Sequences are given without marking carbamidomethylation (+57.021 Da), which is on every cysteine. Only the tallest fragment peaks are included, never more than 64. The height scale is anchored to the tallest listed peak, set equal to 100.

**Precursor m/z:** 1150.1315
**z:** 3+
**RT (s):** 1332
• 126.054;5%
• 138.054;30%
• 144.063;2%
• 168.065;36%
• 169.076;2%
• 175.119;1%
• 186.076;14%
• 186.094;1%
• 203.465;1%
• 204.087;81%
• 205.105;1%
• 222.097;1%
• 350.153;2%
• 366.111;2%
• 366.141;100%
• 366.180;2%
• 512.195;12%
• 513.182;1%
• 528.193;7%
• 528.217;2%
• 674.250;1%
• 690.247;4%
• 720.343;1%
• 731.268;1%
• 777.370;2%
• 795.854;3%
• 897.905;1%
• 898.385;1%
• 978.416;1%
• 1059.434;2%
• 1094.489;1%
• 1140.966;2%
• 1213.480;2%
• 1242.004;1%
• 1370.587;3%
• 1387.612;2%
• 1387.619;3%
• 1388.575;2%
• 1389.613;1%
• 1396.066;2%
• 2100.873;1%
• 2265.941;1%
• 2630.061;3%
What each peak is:
y1 175.119
y6 720.343
y7 777.370
b11 1213.480
y10-NH3 1094.489
oxonium HexNAc fragment 138.054
oxonium HexNAc fragment 144.063
oxonium HexNAc-2H2O 168.065
oxonium HexNAc-H2O 186.076
oxonium HexNAc 204.087
oxonium HexHexNAc 366.141
oxonium HexHexNAcFuc 512.195
oxonium Hex2HexNAc 528.193
Y1^2 795.854
Y3^2 978.416
Y4^2 1059.434
Y0 1387.612
Possible identities: {"EFGYNGSANCIR plus an N-glycan near 2061 Da; its composition is open": "fairly confident"}

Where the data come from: Organism: Schistosoma haematobium. Experimental condition: run type: fraction series; strain: Egyptian strain; extract: OFFGEL fraction, trypsin digest; fraction: 10. Cleavage enzyme: trypsin. The instrument used was TripleTOF 5600.